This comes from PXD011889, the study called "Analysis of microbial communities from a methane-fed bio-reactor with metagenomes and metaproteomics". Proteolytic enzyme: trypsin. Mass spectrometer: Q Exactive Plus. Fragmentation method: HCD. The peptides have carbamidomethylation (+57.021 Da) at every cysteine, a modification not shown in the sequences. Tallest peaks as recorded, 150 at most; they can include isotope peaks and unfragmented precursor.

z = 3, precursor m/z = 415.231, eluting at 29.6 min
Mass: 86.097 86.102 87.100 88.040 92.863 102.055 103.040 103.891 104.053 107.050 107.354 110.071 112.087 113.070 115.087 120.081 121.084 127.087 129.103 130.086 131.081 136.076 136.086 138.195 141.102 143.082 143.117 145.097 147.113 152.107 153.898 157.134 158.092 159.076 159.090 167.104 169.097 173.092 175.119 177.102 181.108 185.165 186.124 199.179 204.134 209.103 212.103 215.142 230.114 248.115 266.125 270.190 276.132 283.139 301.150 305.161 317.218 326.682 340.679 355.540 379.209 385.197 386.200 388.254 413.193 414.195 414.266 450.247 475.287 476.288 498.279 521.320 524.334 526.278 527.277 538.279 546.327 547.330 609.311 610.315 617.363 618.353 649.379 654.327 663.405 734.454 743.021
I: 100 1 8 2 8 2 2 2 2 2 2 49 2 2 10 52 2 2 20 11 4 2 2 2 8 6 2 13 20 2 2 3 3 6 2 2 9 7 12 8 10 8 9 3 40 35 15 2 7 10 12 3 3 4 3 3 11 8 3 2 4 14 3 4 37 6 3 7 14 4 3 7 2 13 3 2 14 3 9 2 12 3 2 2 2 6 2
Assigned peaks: {"86.097": "L/I immonium", "87.100": "L/I immonium isotope", "110.071": "H immonium", "115.087": "int AA-CO", "120.081": "F immonium", "121.084": "F immonium isotope", "129.103": "y1-H2O", "130.086": "y1-NH3", "131.081": "int AS-CO", "143.082": "int AA", "145.097": "int TA-CO", "147.113": "y1", "159.076": "int AS", "173.092": "int TA", "181.108": "a2", "186.124": "y2-H2O", "204.134": "y2", "209.103": "b2", "212.103": "int AAS-H2O", "230.114": "int AAS", "248.115": "b3-H2O", "266.125": "b3", "276.132": "int AGF", "301.150": "int AASA", "305.161": "b6-H2O++", "317.218": "y3", "340.679": "b7-H2O++", "385.197": "a4", "386.200": "a4 isotope", "388.254": "y4", "413.193": "b4", "414.195": "b4 isotope", "475.287": "y5", "476.288": "y5 isotope", "498.279": "a5", "526.278": "b5", "527.277": "b5 isotope", "546.327": "y6", "547.330": "y6 isotope", "609.311": "b6-H2O", "610.315": "b6-H2O isotope", "617.363": "y7"}
Ranking:
* HAGFLTAASALGK, firm, 99%
Monoisotopic mass: 1242.6721 Da
Explained intensity: 80%
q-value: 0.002
Precursor neutral mass: 1242.671 Da
Stretches of unproven order: H1-A2